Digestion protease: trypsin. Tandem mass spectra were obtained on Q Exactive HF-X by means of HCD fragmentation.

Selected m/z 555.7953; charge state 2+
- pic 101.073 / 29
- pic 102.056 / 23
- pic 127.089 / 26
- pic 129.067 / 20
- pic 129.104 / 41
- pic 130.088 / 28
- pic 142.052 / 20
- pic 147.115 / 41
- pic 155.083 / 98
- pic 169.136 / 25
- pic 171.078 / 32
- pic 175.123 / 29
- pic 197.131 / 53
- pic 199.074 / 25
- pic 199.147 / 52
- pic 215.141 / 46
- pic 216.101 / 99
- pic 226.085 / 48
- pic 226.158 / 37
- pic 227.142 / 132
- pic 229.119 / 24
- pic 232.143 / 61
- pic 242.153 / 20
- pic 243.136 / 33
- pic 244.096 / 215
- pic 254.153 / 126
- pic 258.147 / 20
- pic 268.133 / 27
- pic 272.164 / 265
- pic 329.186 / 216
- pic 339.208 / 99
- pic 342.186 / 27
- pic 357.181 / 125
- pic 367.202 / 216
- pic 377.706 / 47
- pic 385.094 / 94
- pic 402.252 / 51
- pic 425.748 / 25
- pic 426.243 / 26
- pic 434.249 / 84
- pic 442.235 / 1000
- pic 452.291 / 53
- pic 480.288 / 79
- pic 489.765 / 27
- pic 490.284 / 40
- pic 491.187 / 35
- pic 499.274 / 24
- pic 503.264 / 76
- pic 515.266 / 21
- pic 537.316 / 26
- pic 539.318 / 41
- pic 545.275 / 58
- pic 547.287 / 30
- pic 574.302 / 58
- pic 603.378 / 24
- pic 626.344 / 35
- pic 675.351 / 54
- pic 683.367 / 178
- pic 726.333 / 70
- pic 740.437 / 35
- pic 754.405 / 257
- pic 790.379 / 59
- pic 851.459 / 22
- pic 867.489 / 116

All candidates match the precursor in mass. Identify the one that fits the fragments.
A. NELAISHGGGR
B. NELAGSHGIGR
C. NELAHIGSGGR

B, peptide NELAGSHGIGR.

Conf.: 99%
Peaks accounted for: 175.12 is y1, 232.14 is y2, 402.25 is y4, 626.34 is y6, 683.37 is y7, 342.19 is y7++, 754.41 is y8, 377.71 is y8++, 867.49 is y9, 434.25 is y9++, 244.10 is b2, 357.18 is b3, 489.77 is y10-H2O++, 226.09 is b2-H2O, 216.10 is a2, 329.19 is a3, 242.15 is internal LAG, 102.06 is Imm-E